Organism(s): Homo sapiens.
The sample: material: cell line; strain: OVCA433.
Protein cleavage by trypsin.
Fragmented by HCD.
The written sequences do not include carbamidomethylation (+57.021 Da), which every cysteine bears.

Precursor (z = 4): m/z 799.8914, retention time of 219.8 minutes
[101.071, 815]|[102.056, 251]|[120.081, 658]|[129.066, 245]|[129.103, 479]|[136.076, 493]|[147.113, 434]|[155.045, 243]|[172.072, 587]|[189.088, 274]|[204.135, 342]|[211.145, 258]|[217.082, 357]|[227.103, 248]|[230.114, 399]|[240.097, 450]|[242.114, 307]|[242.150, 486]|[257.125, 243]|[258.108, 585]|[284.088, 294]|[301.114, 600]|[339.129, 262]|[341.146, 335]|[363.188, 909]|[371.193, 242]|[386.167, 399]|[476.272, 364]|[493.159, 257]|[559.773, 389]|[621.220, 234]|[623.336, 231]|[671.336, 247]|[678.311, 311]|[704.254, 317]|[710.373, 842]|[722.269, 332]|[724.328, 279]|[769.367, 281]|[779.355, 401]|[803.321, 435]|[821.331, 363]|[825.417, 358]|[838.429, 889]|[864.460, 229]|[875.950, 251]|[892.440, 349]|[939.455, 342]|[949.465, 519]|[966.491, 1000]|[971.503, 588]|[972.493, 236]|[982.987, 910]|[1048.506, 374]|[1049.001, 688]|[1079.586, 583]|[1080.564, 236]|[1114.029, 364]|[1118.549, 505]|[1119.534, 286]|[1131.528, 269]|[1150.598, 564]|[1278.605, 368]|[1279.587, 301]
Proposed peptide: SEEM(ox)QTVQQEQLLQETQALQQSFLSEK
Estimated confidence: very high
Alternative assignments: n/a
Calculated mass: 3195.5242 Da | Intensity explained: 42% | Protein: Plectin (PLEC, Q15149) | Residues: 2610-2636 | Organism: Homo sapiens
Labelled peaks: 101.07 [imm(Q)] | 102.06 [imm(E)] | 120.08 [imm(F)] | 129.10 [y1-H2O] | 147.11 [y1] | 189.09 [a2] | 217.08 [b2] | 363.19 [y3] | 371.19 [internal EQL] | 386.17 [internal QQE] | 476.27 [y4] | 493.16 [b4] | 621.22 [b5] | 623.34 [y5] | 704.25 [b6-H2O] | 710.37 [y6] | 722.27 [b6] | 803.32 [b7-H2O] | 821.33 [b7] | 838.43 [y7] | 949.47 [y8-NH3] | 966.49 [y8] | 1079.59 [y9]
Apparently also in the isolation window: GNEMSEVLRDFPELTMEVDGK, charge 3, m/z 799.38; its peaks: 172.07 [b2] | 204.14 [y2] | 301.11 [b3] | 678.31 [y6] | 892.44 [y8] | 1118.55 [y10]